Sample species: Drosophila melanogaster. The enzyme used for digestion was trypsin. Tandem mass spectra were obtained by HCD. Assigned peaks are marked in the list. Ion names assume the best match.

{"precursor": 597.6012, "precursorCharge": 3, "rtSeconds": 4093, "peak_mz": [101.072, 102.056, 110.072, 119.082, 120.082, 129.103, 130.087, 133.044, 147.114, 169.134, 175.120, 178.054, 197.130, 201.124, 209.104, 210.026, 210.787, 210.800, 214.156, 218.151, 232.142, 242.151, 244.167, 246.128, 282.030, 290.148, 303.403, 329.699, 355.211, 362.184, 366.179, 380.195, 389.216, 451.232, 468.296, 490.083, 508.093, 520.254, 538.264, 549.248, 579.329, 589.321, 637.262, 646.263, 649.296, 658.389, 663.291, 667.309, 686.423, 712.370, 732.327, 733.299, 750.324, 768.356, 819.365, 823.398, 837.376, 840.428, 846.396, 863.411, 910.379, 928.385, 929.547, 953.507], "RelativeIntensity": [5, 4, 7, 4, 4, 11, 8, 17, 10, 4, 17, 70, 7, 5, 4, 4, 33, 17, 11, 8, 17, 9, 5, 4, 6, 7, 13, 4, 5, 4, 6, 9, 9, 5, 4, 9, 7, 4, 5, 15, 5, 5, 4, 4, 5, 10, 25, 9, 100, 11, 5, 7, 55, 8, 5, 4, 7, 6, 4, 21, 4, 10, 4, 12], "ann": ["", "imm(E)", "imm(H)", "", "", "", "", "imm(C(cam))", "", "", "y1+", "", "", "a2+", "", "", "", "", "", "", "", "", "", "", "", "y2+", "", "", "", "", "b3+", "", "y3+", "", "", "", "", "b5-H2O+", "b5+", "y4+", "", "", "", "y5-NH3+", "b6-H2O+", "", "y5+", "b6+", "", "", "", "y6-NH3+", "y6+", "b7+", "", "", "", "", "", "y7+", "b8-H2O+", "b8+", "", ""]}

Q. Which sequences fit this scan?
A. LDHATETC(cam)LSNC(cam)VDR
Conf.: 99%

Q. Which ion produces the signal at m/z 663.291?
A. Peak at m/z 663.291, assigned y5+: the last 5 residues (NCVDR), charge 1+.

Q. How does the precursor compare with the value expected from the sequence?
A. Referenced to the computed m/z of 597.5981, the error is +5.3 ppm.